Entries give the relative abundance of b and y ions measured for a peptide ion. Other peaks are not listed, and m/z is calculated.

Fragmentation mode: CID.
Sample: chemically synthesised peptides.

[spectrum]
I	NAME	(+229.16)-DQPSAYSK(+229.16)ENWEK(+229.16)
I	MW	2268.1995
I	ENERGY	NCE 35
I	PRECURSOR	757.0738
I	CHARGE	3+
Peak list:
peak 345.20 / 452 b(1)
peak 346.20 / 119 y(3)++
peak 376.28 / 250 y(1)
peak 473.26 / 333 b(2)
peak 505.32 / 131 y(2)
peak 570.31 / 24 b(3)
peak 646.37 / 107 y(6)++
peak 657.34 / 71 b(4)
peak 668.37 / 214 b(8)++
peak 689.89 / 190 y(7)++
peak 691.40 / 238 y(3)
peak 728.38 / 107 b(5)
peak 732.89 / 190 b(9)++
peak 771.42 / 107 y(8)++
peak 789.91 / 143 b(10)++
peak 805.44 / 226 y(4)
peak 806.94 / 155 y(9)++
peak 850.46 / 119 y(10)++
peak 882.95 / 143 b(11)++
peak 891.44 / 95 b(6)
peak 898.98 / 999 y(11)++
peak 934.48 / 107 y(5)
peak 947.47 / 428 b(12)++
peak 963.01 / 345 y(12)++
peak 978.47 / 71 b(7)
peak 1291.74 / 12 y(6)

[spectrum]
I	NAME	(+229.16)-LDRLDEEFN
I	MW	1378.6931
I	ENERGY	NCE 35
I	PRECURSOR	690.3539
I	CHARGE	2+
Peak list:
peak 280.13 / 30 y(2)
peak 343.25 / 70 b(1)
peak 364.24 / 30 b(4)++
peak 421.75 / 999 b(5)++
peak 458.28 / 290 b(2)
peak 486.27 / 220 b(6)++
peak 519.23 / 20 y(8)++
peak 538.21 / 20 y(4)
peak 550.79 / 669 b(7)++
peak 614.38 / 30 b(3)
peak 624.33 / 509 b(8)++
peak 653.24 / 30 y(5)
peak 727.47 / 20 b(4)
peak 842.49 / 120 b(5)
peak 922.43 / 180 y(7)
peak 971.54 / 50 b(6)
peak 1037.45 / 50 y(8)
peak 1100.58 / 70 b(7)
peak 1247.65 / 30 b(8)

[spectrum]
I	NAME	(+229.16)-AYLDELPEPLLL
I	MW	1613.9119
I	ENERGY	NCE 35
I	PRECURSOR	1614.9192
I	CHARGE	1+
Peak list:
peak 464.27 / 30 b(2)
peak 577.35 / 30 b(3)
peak 681.42 / 30 y(6)
peak 692.38 / 420 b(4)
peak 794.50 / 30 y(7)
peak 821.42 / 509 b(5)
peak 934.51 / 999 b(6)
peak 1031.56 / 50 b(7)
peak 1160.60 / 569 b(8)
peak 1257.66 / 90 b(9)
peak 1314.72 / 10 y(11)
peak 1370.74 / 410 b(10)
peak 1483.82 / 649 b(11)

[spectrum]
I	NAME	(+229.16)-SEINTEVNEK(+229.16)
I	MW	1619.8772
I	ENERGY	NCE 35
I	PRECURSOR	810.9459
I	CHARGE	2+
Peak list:
peak 317.20 / 190 b(1)
peak 376.28 / 699 y(1)
peak 446.24 / 819 b(2)
peak 505.32 / 460 y(2)
peak 531.79 / 180 y(7)++
peak 559.33 / 539 b(3)
peak 619.36 / 869 y(3)
peak 673.37 / 579 b(4)
peak 718.43 / 949 y(4)
peak 774.42 / 300 b(5)
peak 847.47 / 290 y(5)
peak 903.46 / 999 b(6)
peak 948.52 / 490 y(6)
peak 1002.53 / 549 b(7)
peak 1062.56 / 789 y(7)
peak 1116.57 / 290 b(8)
peak 1175.65 / 490 y(8)
peak 1245.62 / 779 b(9)
peak 1304.69 / 270 y(9)

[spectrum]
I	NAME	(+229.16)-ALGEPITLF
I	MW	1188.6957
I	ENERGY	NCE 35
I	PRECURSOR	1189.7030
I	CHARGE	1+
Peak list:
peak 414.29 / 110 b(2)
peak 471.31 / 120 b(3)
peak 590.35 / 60 y(5)
peak 600.36 / 919 b(4)
peak 697.41 / 150 b(5)
peak 719.40 / 20 y(6)
peak 776.42 / 20 y(7)
peak 810.49 / 480 b(6)
peak 889.50 / 30 y(8)
peak 911.54 / 559 b(7)
peak 1024.62 / 999 b(8)

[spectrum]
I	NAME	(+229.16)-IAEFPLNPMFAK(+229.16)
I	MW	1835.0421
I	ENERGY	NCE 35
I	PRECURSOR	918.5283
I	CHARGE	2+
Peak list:
peak 343.25 / 120 b(1)
peak 376.28 / 40 y(1)
peak 414.29 / 140 b(2)
peak 447.31 / 40 y(2)
peak 543.33 / 759 b(3)
peak 594.38 / 40 y(3)
peak 690.40 / 999 b(4)
peak 787.46 / 50 b(5)
peak 822.47 / 200 y(5)
peak 900.54 / 60 b(6)
peak 936.52 / 40 y(6)
peak 1014.58 / 120 b(7)
peak 1049.60 / 20 y(7)
peak 1146.65 / 280 y(8)
peak 1242.68 / 20 b(9)
peak 1293.72 / 100 y(9)
peak 1389.74 / 20 b(10)
peak 1422.77 / 30 y(10)
peak 1460.78 / 20 b(11)
peak 1493.80 / 70 y(11)

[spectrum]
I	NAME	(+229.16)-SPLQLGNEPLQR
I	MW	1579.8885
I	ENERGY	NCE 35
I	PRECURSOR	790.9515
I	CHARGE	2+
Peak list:
peak 303.18 / 20 y(2)
peak 317.20 / 380 b(1)
peak 513.31 / 999 y(4)
peak 527.34 / 150 b(3)
peak 632.85 / 170 y(11)++
peak 642.36 / 70 y(5)
peak 655.40 / 330 b(4)
peak 756.40 / 60 y(6)
peak 768.48 / 290 b(5)
peak 813.42 / 360 y(7)
peak 825.50 / 80 b(6)
peak 926.51 / 280 y(8)
peak 939.55 / 120 b(7)
peak 1054.56 / 130 y(9)
peak 1068.59 / 809 b(8)
peak 1167.65 / 40 y(10)
peak 1264.70 / 779 y(11)
peak 1278.73 / 60 b(10)
peak 1406.78 / 120 b(11)

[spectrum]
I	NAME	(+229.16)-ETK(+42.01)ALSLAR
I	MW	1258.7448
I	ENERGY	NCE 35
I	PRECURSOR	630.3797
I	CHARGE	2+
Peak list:
peak 246.16 / 40 y(2)
peak 315.70 / 190 y(6)++
peak 351.21 / 260 b(4)++
peak 359.21 / 929 b(1)
peak 407.75 / 80 b(5)++
peak 446.27 / 280 y(4)
peak 451.28 / 340 y(8)++
peak 460.26 / 370 b(2)
peak 507.81 / 20 b(7)++
peak 543.32 / 140 b(8)++
peak 559.36 / 400 y(5)
peak 701.40 / 979 b(4)
peak 800.50 / 240 y(7)
peak 814.49 / 370 b(5)
peak 901.55 / 999 y(8)
peak 1014.60 / 180 b(7)
peak 1085.64 / 200 b(8)

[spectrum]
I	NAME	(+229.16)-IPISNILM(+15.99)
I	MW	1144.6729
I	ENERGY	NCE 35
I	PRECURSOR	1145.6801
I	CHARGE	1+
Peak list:
peak 343.25 / 60 b(1)
peak 440.31 / 20 b(2)
peak 553.39 / 110 b(3)
peak 593.30 / 40 y(5)
peak 640.42 / 80 b(4)
peak 754.47 / 290 b(5)
peak 803.43 / 679 y(7)
peak 867.55 / 759 b(6)
peak 980.63 / 999 b(7)

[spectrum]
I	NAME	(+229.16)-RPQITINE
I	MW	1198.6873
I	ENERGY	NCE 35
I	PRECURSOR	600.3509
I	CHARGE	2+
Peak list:
peak 262.10 / 80 y(2)
peak 362.74 / 30 b(4)++
peak 375.19 / 10 y(3)
peak 386.27 / 100 b(1)
peak 413.26 / 140 b(5)++
peak 469.80 / 150 b(6)++
peak 476.24 / 10 y(4)
peak 483.32 / 10 b(2)
peak 526.82 / 999 b(7)++
peak 611.38 / 20 b(3)
peak 724.47 / 60 b(4)
peak 814.43 / 50 y(7)
peak 825.51 / 90 b(5)
peak 938.60 / 130 b(6)
peak 1052.64 / 20 b(7)

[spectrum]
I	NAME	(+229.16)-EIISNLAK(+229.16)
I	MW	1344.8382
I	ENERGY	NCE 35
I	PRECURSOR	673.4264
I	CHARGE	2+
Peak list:
peak 337.72 / 10 y(4)++
peak 359.21 / 809 b(1)
peak 376.28 / 829 y(1)
peak 447.31 / 589 y(2)
peak 472.30 / 809 b(2)
peak 560.40 / 390 y(3)
peak 585.38 / 769 b(3)
peak 761.47 / 999 y(5)
peak 786.46 / 340 b(5)
peak 874.56 / 819 y(6)
peak 899.54 / 390 b(6)
peak 970.58 / 599 b(7)
peak 987.64 / 589 y(7)

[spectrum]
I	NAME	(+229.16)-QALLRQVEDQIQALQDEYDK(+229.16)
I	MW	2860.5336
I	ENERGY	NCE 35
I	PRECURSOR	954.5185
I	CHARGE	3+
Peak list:
peak 358.23 / 30 b(1)
peak 376.28 / 220 y(1)
peak 406.27 / 20 b(5)++
peak 429.27 / 30 b(2)
peak 470.30 / 20 b(6)++
peak 491.30 / 90 y(2)
peak 519.83 / 20 b(7)++
peak 542.35 / 40 b(3)
peak 570.29 / 20 y(7)++
peak 584.36 / 110 b(8)++
peak 641.87 / 999 b(9)++
peak 654.37 / 160 y(3)
peak 655.43 / 90 b(4)
peak 669.84 / 10 y(9)++
peak 705.90 / 190 b(10)++
peak 762.44 / 150 b(11)++
peak 783.41 / 250 y(4)
peak 811.54 / 20 b(5)
peak 826.47 / 290 b(12)++
peak 847.93 / 20 y(12)++
peak 861.99 / 300 b(13)++
peak 898.44 / 270 y(5)
peak 918.53 / 160 b(14)++
peak 939.59 / 10 b(6)
peak 982.56 / 210 b(15)++
peak 1026.49 / 160 y(6)
peak 1038.66 / 40 b(7)
peak 1040.07 / 420 b(16)++
peak 1104.59 / 210 b(17)++
peak 1139.58 / 150 y(7)
peak 1160.60 / 30 y(17)++
peak 1167.70 / 30 b(8)
peak 1186.13 / 100 b(18)++
peak 1210.62 / 150 y(8)
peak 1217.14 / 30 y(18)++
peak 1243.64 / 370 b(19)++
peak 1252.66 / 80 y(19)++
peak 1282.73 / 70 b(9)
peak 1338.67 / 60 y(9)
peak 1410.79 / 40 b(10)
peak 1451.76 / 20 y(10)
peak 1523.87 / 60 b(11)
peak 1579.82 / 120 y(11)
peak 1651.93 / 20 b(12)
peak 1694.84 / 20 y(12)
peak 1722.97 / 30 b(13)
peak 1836.05 / 20 b(14)

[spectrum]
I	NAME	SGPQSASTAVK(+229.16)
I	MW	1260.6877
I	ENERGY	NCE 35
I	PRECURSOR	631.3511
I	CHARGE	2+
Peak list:
peak 370.17 / 60 b(4)
peak 376.28 / 909 y(1)
peak 457.20 / 70 b(5)
peak 475.34 / 999 y(2)
peak 510.80 / 230 y(8)++
peak 528.24 / 240 b(6)
peak 546.38 / 470 y(3)
peak 559.32 / 410 y(9)++
peak 587.84 / 50 y(10)++
peak 615.27 / 140 b(7)
peak 647.43 / 260 y(4)
peak 716.32 / 140 b(8)
peak 734.46 / 699 y(5)
peak 787.36 / 320 b(9)
peak 805.50 / 240 y(6)
peak 886.43 / 460 b(10)
peak 892.53 / 170 y(7)

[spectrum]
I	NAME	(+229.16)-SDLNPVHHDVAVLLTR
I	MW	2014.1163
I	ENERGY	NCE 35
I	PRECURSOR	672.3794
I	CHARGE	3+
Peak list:
peak 276.17 / 40 y(2)
peak 317.20 / 30 b(1)
peak 389.25 / 30 y(3)
peak 432.23 / 340 b(2)
peak 443.77 / 10 y(8)++
peak 496.77 / 480 b(7)++
peak 502.33 / 100 y(4)
peak 512.30 / 669 y(9)++
peak 545.31 / 90 b(3)
peak 565.30 / 280 b(8)++
peak 580.83 / 989 y(10)++
peak 601.40 / 130 y(5)
peak 622.81 / 829 b(9)++
peak 630.36 / 20 y(11)++
peak 659.36 / 869 b(4)
peak 678.89 / 60 y(12)++
peak 707.87 / 180 b(11)++
peak 756.41 / 110 b(5)
peak 757.40 / 330 b(12)++
peak 771.51 / 390 y(7)
peak 792.45 / 250 y(14)++
peak 849.97 / 20 y(15)++
peak 855.48 / 999 b(6)
peak 870.49 / 50 b(14)++
peak 886.54 / 659 y(8)
peak 921.01 / 20 b(15)++
peak 992.54 / 240 b(7)
peak 1023.59 / 519 y(9)
peak 1160.65 / 260 y(10)
peak 1259.72 / 10 y(11)